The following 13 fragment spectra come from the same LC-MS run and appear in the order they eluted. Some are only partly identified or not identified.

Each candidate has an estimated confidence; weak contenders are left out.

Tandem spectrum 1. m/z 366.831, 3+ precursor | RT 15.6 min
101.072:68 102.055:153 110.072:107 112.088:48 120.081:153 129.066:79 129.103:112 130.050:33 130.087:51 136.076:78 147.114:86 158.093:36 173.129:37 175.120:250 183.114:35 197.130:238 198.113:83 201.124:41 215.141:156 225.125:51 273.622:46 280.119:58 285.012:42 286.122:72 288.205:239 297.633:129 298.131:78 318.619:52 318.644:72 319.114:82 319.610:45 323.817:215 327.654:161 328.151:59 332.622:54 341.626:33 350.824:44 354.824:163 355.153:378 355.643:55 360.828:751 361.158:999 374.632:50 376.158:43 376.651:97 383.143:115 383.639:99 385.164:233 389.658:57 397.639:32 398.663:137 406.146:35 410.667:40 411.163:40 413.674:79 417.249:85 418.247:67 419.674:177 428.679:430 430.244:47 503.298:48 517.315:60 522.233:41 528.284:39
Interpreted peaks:
- immonium Q, 101.072
- a1, 102.055
- immonium R-NH3, 112.088
- y1-NH3, 158.093
- internal-IS-CO, 173.129
- y1, 175.120
- internal-IS-H2O, 183.114
- internal-IS, 201.124
- a2, 215.141
- b2-H2O, 225.125
- y7+++, 286.122
- y2, 288.205
- y5-H2O++, 318.644
- y8+++, 323.817
- y5++, 327.654
- parent-H2O+++, 360.828
- parent-NH3+++, 361.158
- y6-H2O++, 376.158
- y6-NH3++, 376.651
- y6++, 385.164
- y7-H2O++, 419.674
- y7++, 428.679
Best match: EISDAQEIR with a calcium ion in place of two protons (+37.947 Da) (unlocalised) - strong
Source protein: External NADH-ubiquinone oxidoreductase 1, mitochondrial (NDE1, P40215)

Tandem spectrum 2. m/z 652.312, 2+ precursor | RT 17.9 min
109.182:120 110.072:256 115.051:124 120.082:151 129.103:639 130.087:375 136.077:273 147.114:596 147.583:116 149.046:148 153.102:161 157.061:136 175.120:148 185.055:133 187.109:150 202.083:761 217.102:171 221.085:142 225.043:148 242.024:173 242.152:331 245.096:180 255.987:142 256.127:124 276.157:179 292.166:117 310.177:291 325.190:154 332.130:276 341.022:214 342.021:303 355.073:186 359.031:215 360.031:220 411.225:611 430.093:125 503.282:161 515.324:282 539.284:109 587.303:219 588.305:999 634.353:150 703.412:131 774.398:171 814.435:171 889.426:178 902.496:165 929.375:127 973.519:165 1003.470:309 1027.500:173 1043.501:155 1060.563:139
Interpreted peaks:
- y1-H2O, 129.103
- y1-NH3, 130.087
- y1, 147.114
- b2-NH3, 185.055
- b2, 202.083
- y2, 276.157
- y4, 503.282
- y7, 774.398
- y8, 889.426
- y9, 1003.470
Best match: SNVNDN[Deamidated]GVNLEK - strong
Molecular formula: C52H86N16O23; Source protein: Altered inheritance of mitochondria protein 24, mitochondrial (AIM24, P47127); Order not fixed by the main ion series: S1-N2, N6-V8, N9-L10

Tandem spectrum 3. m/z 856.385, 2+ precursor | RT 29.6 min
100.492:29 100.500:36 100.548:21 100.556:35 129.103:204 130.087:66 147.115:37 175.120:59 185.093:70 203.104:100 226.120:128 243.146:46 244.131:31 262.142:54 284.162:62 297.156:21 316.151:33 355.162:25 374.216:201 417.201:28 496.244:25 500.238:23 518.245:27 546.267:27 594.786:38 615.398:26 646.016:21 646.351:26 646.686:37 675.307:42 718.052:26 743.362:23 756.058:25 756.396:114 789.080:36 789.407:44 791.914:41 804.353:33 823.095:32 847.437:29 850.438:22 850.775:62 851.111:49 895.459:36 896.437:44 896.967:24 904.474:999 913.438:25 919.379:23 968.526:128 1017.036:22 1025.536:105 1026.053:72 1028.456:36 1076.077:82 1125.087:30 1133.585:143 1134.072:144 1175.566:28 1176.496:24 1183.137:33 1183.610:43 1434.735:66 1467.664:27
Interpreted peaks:
- y1-H2O, 129.103
- y1-NH3, 130.087
- y1, 147.115
- b2-H2O, 226.120
- b2, 244.131
- y2, 262.142
- y4, 496.244
- y8, 913.438
- y9, 1028.456
- y12, 1467.664
Best match: KDYEFDQSTTSFDK via the M+1 peak - strong
Molecular formula: C75H107N17O29; Source protein: Medium-chain fatty acid ethyl ester synthase/esterase 2 (EHT1, P38295); Order not fixed by the main ion series: K1-D2, Y3-F5, Q7-T10, S11-F12

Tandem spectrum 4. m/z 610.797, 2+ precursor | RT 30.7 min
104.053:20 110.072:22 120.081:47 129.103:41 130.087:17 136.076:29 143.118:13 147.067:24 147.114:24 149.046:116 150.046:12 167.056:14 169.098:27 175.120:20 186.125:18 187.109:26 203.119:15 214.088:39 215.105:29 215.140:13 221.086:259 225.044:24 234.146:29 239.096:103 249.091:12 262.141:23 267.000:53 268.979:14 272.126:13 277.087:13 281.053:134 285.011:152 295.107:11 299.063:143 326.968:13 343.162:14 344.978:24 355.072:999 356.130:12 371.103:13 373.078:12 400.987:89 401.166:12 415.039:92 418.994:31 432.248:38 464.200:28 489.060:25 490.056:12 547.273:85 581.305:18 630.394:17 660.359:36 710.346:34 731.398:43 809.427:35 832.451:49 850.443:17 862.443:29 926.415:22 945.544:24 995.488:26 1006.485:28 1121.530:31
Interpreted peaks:
- immonium M, 104.053
- y1-H2O, 129.103
- y1-NH3, 130.087
- y1, 147.114
- a2, 187.109
- b2, 215.105
- y2, 262.141
- b3, 272.126
- y4, 432.248
- y5, 547.273
- y6, 660.359
- y7, 731.398
- y8, 862.443
- y10, 1006.485
- y11, 1121.530
Best match: VDGSMALN[Deamidated]GIDK - strong
Molecular formula: C50H85N13O20S; Source protein: Nuclear control of ATPase protein 2 (NCA2, Q12374); Order not fixed by the main ion series: G9-I10

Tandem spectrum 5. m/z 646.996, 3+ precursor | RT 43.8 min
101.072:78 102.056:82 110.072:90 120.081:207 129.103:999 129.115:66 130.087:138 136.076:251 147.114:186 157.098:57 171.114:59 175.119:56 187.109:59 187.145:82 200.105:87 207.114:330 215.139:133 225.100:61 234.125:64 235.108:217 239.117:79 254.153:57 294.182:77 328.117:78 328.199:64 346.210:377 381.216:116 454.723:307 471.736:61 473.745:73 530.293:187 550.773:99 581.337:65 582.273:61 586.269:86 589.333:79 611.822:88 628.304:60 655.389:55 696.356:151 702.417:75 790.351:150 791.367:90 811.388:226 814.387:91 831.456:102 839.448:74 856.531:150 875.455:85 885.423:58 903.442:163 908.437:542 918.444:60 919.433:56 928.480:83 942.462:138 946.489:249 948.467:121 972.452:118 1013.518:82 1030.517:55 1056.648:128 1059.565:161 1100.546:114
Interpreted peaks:
- immonium H, 110.072
- immonium F, 120.081
- y1-H2O, 129.103
- y1-NH3, 130.087
- y1, 147.114
- y2, 294.182
- internal-PN[Deamidated]D, 328.117
- y3, 381.216
- y8++, 454.723
- y5, 581.337
- b5, 586.269
- y6, 696.356
- b7, 790.351
- y7, 811.388
- b15-H2O++, 814.387
- b8-CH4SO, 839.448
- b8-H2O, 885.423
- b8, 903.442
- y8, 908.437
- b9-H2O, 1013.518
Best match: M[Oxidation]TSHLFGLKPN[Deamidated]DTVSFK - very strong
Molecular formula: C87H135N21O27S; Source protein: NADH-cytochrome b5 reductase 2 (MCR1, P36060); Order not fixed by the main ion series: M1-L5, F6-G7, T13-V14

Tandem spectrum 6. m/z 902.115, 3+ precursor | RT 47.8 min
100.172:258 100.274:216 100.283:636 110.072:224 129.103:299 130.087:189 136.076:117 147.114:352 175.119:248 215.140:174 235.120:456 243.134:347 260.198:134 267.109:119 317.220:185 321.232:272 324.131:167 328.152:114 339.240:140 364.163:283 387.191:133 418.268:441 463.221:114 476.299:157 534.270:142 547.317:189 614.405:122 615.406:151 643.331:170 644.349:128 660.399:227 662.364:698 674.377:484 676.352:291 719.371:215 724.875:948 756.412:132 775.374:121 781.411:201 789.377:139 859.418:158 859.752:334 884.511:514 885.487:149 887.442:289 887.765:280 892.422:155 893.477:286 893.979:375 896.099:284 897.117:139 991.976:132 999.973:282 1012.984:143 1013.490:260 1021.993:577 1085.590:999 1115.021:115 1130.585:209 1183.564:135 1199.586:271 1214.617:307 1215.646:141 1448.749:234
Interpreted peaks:
- immonium H, 110.072
- y1-H2O, 129.103
- y1-NH3, 130.087
- y1, 147.114
- y2, 260.198
- y3, 317.220
- b3-H2O, 321.232
- internal-HAD, 324.131
- b3, 339.240
- y4, 418.268
- b4, 476.299
- internal-PIHAD, 534.270
- y5, 547.317
- b6-H2O, 644.349
- y6, 660.399
- b6, 662.364
- y24+++, 859.418
- y24+++ isotope, 859.752
- parent-H2O+++, 896.099
- y19-H2O++, 1012.984
- y19-NH3++, 1013.490
- y19++, 1021.993
- y21++, 1115.021
- y22++, 1183.564
- y11, 1199.586
Best match: KPIHADPPSFAEQSTSAEILETGIK and a calcium ion in place of two protons (+37.947 Da), position not fixed by the fragments - weak

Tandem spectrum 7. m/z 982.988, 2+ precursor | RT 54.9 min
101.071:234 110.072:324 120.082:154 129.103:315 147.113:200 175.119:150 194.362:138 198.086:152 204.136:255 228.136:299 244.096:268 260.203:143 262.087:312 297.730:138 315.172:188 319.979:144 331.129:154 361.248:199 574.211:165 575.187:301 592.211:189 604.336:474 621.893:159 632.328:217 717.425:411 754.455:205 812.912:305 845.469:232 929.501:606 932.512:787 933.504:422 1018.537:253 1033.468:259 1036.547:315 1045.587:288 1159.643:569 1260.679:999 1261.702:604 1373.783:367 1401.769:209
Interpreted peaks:
- immonium Q, 101.071
- y1-H2O, 129.103
- y1, 147.113
- internal-NL, 228.136
- internal-N[Deamidated]Q, 244.096
- y2, 260.203
- internal-NM[Oxidation], 262.087
- internal-NLS, 315.172
- b3, 331.129
- y3, 361.248
- b5-NH3, 575.187
- b5, 592.211
- y5, 604.336
- y6, 717.425
- y7, 845.469
- y8, 932.512
- b9, 1033.468
- y9, 1045.587
- y10, 1159.643
- y11, 1260.679
- y12, 1373.783
Best match: SN[Deamidated]QNM[Oxidation]LTNLSQLNETLK - strong
Molecular formula: C80H137N23O32S; Source protein: MICOS complex subunit MIC60 (MIC60, P36112); Order not fixed by the main ion series: S1-Q3, N4-M5, N13-E14

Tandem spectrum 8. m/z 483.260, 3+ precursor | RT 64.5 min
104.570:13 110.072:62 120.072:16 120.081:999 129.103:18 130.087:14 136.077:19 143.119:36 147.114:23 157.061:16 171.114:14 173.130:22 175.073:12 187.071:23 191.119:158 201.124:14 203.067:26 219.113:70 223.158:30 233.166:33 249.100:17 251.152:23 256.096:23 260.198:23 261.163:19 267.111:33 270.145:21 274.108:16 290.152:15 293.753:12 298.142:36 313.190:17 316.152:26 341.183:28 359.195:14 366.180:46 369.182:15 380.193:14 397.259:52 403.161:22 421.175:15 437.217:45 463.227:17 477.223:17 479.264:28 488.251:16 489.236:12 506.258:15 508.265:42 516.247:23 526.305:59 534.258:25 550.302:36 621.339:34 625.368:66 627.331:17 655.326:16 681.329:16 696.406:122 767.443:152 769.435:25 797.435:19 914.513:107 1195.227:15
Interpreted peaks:
- immonium H, 110.072
- immonium F, 120.081
- y1-H2O, 129.103
- y1-NH3, 130.087
- internal-AV-CO, 143.119
- y1, 147.114
- internal-AV, 171.114
- internal-SI-CO, 173.130
- internal-N[Deamidated]S-CO, 175.073
- internal-AN[Deamidated], 187.071
- a2, 191.119
- internal-SI, 201.124
- internal-N[Deamidated]S, 203.067
- b2, 219.113
- internal-HI-CO, 223.158
- internal-IF-CO, 233.166
- internal-EH-H2O, 249.100
- internal-HI, 251.152
- y2, 260.198
- internal-IF, 261.163
- internal-EH, 267.111
- internal-FAA, 290.152
- internal-N[Deamidated]SI-H2O, 298.142
- y5++, 313.190
- internal-N[Deamidated]SI, 316.152
- internal-VEH, 366.180
- internal-EHI, 380.193
- y3, 397.259
- b4-H2O, 403.161
- b4, 421.175
- internal-AVEH, 437.217
- internal-VEHI, 479.264
- b5-H2O, 516.247
- y4, 526.305
- b5, 534.258
- y5, 625.368
- b6, 681.329
- y6, 696.406
- y7, 767.443
- y8, 914.513
Best match: FAN[Deamidated]SIFAAVEHIK - strong
Molecular formula: C68H102N16O19; Source protein: ATP-dependent RNA helicase MSS116, mitochondrial (MSS116, P15424); Order not fixed by the main ion series: F1-A2, N3-S4

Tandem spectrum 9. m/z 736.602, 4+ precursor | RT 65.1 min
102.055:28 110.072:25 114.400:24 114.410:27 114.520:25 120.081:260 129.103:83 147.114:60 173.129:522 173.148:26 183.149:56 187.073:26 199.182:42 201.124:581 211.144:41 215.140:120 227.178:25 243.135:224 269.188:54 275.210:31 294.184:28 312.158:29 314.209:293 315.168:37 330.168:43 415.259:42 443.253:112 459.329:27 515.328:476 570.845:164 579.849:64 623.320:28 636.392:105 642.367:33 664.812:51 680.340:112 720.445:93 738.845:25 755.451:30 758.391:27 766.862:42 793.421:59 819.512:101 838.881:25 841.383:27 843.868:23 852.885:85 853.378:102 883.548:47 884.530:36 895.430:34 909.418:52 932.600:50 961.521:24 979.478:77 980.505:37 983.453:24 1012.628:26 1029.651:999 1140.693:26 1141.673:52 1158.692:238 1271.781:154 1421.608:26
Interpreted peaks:
- immonium E, 102.055
- immonium H, 110.072
- immonium F, 120.081
- y1-H2O, 129.103
- y1, 147.114
- y2, 294.184
- y5++, 312.158
- y5, 623.320
- b12++, 664.812
- y6, 680.340
- b14++, 766.862
- y7, 793.421
- b16-H2O++, 843.868
- b16++, 852.885
- b17++, 909.418
- y9, 979.478
Best match: KPGSTSDHHYFAFGN[Deamidated]GLFGELGNNTFK - moderate

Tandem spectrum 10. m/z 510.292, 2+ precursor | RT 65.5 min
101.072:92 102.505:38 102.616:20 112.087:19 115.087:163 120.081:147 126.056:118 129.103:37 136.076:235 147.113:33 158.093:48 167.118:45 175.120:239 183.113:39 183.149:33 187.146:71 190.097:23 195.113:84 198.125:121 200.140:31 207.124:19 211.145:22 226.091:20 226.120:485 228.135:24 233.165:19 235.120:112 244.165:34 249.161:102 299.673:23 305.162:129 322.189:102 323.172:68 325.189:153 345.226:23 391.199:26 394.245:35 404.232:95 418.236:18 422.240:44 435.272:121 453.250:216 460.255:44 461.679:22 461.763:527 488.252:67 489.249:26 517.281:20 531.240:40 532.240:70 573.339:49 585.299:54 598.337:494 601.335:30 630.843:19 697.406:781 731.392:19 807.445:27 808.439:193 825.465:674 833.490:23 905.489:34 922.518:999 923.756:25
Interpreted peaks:
- immonium Q, 101.072
- immonium R-NH3, 112.087
- immonium F, 120.081
- immonium Y, 136.076
- y1-NH3, 158.093
- a2, 167.118
- y1, 175.120
- b2, 195.113
- internal-PQ-CO, 198.125
- internal-QV-CO, 200.140
- internal-PQ, 226.120
- internal-QV, 228.135
- y4++, 299.673
- b3-H2O, 305.162
- y2, 322.189
- b3, 323.172
- internal-PQV, 325.189
- internal-QVY, 391.199
- a4, 394.245
- b4-H2O, 404.232
- b4, 422.240
- y3, 435.272
- y7-NH3++, 453.250
- y7++, 461.763
- internal-PQVY, 488.252
- b5, 585.299
- y4, 598.337
- internal-PQVYI, 601.335
- y5, 697.406
- y6-NH3, 808.439
- y6, 825.465
- y7-NH3, 905.489
- y7, 922.518
Best match: PPQVYIFR - very strong
Molecular formula: C50H74N12O11; Source protein: Large ribosomal subunit protein mL67 (MHR1, Q06630); Cleavage: one end was not made by the enzyme; Order not fixed by the main ion series: none

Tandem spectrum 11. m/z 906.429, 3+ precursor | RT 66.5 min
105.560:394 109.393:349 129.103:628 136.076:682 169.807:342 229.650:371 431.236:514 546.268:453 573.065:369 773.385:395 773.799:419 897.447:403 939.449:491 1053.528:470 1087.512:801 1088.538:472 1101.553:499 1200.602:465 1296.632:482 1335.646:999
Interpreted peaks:
- y4, 431.236
- y5, 546.268
- y7, 773.385
- y10, 1087.512
- y11, 1200.602
Best match: EAEINWDPVDM[Oxidation]TVLANEQVDAQGR via the M+1 peak - weak

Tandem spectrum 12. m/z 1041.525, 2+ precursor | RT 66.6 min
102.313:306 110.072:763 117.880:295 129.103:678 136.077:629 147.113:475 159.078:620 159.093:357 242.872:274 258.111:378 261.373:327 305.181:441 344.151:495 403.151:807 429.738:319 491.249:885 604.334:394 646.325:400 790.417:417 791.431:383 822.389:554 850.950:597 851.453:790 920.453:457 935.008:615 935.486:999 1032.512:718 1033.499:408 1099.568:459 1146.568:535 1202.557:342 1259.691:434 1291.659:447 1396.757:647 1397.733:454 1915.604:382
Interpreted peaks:
- immonium H, 110.072
- y1-H2O, 129.103
- y1, 147.113
- internal-SA, 159.078
- immonium W, 159.093
- y3, 305.181
- y5, 491.249
- y6, 604.334
- b11++, 646.325
- y7, 790.417
- b7, 822.389
- b8, 935.486
- parent-NH3++, 1032.512
- y9, 1033.499
- y10, 1146.568
- b11, 1291.659
Best match: ELFHSAHLIQDWLGESAK via the M+1 peak - strong
Molecular formula: C95H141N25O28; Source protein: DNA-directed RNA polymerase, mitochondrial (RPO41, P13433); Order not fixed by the main ion series: E1-H7, Q10-D11, G14-E15, S16-A17

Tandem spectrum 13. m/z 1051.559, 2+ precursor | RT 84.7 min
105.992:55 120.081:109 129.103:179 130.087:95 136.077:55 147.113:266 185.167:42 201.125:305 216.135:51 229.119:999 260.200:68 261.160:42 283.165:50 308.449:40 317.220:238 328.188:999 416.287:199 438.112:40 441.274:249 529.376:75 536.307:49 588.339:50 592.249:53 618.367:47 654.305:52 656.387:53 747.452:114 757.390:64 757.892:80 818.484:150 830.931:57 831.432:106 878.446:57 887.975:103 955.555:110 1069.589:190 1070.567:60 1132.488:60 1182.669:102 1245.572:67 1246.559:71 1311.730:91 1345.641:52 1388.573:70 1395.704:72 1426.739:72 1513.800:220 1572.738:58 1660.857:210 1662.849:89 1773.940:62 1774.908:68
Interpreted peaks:
- immonium F, 120.081
- y1-H2O, 129.103
- y1-NH3, 130.087
- y1, 147.113
- a2, 201.125
- b2, 229.119
- y2, 260.200
- internal-IF, 261.160
- y3, 317.220
- b3, 328.188
- y4, 416.287
- b4, 441.274
- y5, 529.376
- b5, 588.339
- y7, 747.452
- y14++, 757.390
- y14++ isotope, 757.892
- y8, 818.484
- y15++, 830.931
- y15++ isotope, 831.432
- y16-H2O++, 878.446
- y9, 955.555
- y10, 1069.589
- y11, 1182.669
- y12, 1311.730
- y13, 1426.739
- y14, 1513.800
- b14, 1572.738
- y15, 1660.857
- y16, 1773.940
Best match: DLVIFSDELNHASMIVGIK via the M+1 peak - very strong
Molecular formula: C94H153N23O29S; Source protein: 5-aminolevulinate synthase, mitochondrial (HEM1, P09950); Order not fixed by the main ion series: D1-L2, S13-M14

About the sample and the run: The sample was obtained from Saccharomyces cerevisiae. The sample: material: mitochondria; genotype: fmp40 deletion; method: Orbitrap Exploris 480, DDA positive mode. Digestion enzyme: trypsin. Spectra were acquired by HCD fragmentation.